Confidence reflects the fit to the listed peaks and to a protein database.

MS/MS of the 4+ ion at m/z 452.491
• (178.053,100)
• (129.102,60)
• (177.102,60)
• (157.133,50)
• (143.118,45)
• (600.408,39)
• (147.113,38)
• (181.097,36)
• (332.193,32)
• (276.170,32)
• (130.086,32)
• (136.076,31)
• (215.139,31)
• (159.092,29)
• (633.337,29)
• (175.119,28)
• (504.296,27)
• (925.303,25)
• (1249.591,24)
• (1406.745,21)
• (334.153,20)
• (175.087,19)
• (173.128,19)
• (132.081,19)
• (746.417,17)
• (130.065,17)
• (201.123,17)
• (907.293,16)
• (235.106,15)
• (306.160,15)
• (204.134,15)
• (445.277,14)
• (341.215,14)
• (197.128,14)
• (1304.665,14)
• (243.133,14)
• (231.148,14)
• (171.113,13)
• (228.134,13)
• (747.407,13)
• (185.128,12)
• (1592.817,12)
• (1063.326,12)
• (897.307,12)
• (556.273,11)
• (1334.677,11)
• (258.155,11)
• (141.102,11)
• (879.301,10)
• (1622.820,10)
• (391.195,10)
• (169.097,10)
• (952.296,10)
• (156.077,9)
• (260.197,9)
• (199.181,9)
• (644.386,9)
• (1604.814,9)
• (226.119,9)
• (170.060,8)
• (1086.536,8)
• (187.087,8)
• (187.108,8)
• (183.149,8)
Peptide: ALESPERPFLAILGGAK with a calcium ion in place of two protons (+37.947 Da); the site is not settled
Estimated confidence: 0.40
Peaks accounted for:
m/z 129.102: y1-H2O
m/z 157.133: a2
m/z 147.113: y1
m/z 332.193: y4
m/z 130.086: y1-NH3
m/z 1249.591: b11
m/z 1406.745: y13
m/z 201.123: y2-NH3
m/z 445.277: y5
m/z 228.134: internal LGG
m/z 185.128: b2
m/z 1622.820: y15
m/z 1604.814: y15-H2O

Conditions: Source organism: Mus musculus. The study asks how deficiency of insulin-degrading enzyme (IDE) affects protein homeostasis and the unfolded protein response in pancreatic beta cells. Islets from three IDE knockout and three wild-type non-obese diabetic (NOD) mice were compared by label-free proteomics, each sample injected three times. Recorded for this sample: strain: NOD; material: pancreatic islets. The proteins underwent trypsin digestion. Spectra from timsTOF. Fragment m/z values are singly charged equivalents where a charge could be assigned, and as recorded otherwise.